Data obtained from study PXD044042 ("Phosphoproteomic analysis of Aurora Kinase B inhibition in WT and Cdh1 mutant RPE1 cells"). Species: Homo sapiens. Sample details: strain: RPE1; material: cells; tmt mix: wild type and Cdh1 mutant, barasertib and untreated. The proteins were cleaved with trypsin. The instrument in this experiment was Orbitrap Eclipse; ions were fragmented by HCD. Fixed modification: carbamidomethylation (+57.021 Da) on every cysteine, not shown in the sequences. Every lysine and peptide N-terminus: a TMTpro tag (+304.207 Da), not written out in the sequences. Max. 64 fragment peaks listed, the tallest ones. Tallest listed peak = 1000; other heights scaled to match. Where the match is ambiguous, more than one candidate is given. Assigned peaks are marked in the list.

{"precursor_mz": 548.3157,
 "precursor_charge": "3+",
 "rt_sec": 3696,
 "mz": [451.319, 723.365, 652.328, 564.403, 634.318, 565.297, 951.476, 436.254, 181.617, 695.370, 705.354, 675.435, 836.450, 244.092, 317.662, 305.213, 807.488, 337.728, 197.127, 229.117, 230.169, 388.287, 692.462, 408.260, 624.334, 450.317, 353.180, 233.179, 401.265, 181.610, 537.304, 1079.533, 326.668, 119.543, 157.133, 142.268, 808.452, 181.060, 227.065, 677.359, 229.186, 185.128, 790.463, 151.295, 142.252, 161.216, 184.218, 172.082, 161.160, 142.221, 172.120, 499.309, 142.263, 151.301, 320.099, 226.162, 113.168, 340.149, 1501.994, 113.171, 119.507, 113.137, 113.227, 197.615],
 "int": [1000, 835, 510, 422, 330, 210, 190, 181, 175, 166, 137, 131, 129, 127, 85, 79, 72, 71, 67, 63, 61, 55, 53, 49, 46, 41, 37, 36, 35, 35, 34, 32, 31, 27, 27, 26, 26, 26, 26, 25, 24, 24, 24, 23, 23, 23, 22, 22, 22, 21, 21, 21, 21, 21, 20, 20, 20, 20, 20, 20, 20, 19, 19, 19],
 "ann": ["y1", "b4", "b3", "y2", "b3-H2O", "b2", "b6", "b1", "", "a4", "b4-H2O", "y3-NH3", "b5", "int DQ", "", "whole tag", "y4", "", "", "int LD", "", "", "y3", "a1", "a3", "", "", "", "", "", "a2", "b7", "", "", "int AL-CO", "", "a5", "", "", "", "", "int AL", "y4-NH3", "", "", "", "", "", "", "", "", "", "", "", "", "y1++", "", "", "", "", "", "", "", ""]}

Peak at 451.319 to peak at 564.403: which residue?
The gap amounts to 113.084; the matching residue is leucine or isoleucine (L/I) at residue mass 113.084.

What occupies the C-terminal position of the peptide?
Lysine, i.e. K.

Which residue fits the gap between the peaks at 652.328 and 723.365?
The difference is 71.037, which corresponds to alanine (A), residue mass 71.037.

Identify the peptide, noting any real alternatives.
MESALDQLK (99%)

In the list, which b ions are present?
b1, b2, b3, b4, b5, b6 and b7.

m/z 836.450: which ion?
Ion b5 is the peak at m/z 836.450: the first 5 residues (MESAL), charge 1+.